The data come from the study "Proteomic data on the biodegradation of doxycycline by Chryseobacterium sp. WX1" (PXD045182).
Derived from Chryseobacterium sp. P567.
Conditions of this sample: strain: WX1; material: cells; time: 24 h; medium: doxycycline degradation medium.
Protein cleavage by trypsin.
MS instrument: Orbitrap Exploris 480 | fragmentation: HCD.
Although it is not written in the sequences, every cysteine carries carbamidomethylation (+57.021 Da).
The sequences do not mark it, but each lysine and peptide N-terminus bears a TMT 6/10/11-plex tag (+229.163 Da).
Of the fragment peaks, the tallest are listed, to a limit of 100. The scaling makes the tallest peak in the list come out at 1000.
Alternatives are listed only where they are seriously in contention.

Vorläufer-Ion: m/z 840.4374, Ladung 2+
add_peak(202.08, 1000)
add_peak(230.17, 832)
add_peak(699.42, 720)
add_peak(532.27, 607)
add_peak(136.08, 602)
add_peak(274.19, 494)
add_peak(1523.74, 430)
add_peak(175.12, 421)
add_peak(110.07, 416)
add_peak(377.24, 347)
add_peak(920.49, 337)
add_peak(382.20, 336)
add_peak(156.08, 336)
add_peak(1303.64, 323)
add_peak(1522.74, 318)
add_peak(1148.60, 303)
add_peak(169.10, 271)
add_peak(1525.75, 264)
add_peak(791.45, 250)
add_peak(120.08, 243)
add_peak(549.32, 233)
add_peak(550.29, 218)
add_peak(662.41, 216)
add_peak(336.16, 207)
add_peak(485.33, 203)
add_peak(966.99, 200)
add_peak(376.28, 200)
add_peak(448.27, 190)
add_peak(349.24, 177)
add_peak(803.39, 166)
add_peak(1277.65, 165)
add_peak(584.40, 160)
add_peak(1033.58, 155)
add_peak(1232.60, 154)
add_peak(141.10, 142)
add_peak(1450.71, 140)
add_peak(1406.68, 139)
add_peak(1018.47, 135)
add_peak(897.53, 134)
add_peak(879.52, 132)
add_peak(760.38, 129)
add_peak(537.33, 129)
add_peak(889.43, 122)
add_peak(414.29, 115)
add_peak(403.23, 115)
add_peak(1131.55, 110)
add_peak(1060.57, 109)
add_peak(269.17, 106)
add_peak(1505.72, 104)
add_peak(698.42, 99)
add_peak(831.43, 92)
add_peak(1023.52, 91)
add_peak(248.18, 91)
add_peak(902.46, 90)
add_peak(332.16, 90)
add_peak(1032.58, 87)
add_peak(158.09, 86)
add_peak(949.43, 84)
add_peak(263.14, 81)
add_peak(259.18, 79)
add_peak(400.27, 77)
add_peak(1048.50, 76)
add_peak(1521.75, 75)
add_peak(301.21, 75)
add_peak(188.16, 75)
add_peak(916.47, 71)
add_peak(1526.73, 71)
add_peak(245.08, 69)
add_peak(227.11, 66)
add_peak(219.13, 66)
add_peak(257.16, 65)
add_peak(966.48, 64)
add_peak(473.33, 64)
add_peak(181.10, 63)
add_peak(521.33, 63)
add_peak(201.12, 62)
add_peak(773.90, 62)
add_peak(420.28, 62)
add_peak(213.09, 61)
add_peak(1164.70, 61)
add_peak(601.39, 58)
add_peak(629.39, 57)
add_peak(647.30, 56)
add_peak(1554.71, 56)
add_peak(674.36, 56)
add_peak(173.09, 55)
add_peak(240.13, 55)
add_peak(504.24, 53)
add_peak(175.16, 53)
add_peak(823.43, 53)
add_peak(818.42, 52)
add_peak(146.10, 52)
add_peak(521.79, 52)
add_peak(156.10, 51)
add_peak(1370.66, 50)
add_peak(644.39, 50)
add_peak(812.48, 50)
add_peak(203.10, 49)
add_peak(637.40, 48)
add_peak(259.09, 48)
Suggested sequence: FATLEELDEEVR (confidence 0.99)
Monoisotopic mass: 1678.8617 Da | Precursor mass error: -0.8 ppm | Share of listed intensity explained: 40% | Bonds covered: 11 of 11 | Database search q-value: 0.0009 | Precursor neutral mass: 1678.860 Da | Termini: one end was not made by the enzyme
Interpreted peaks: 175.12 y1, 274.19 y2, 403.23 y3, 532.27 y4, 647.30 y5, 760.38 y6, 889.43 y7, 1018.47 y8, 1131.55 y9, 1232.60 y10, 1303.64 y11, 377.24 b1, 448.27 b2, 549.32 b3, 662.41 b4, 791.45 b5, 920.49 b6, 1033.58 b7, 1148.60 b8, 1277.65 b9, 1406.68 b10, 158.09 y1-NH3, 257.16 y2-NH3, 644.39 b4-H2O, 349.24 a1, 420.28 a2, 521.33 a3, 831.43 prec-H2O 2+, 120.08 imm(F), 230.17 intact tag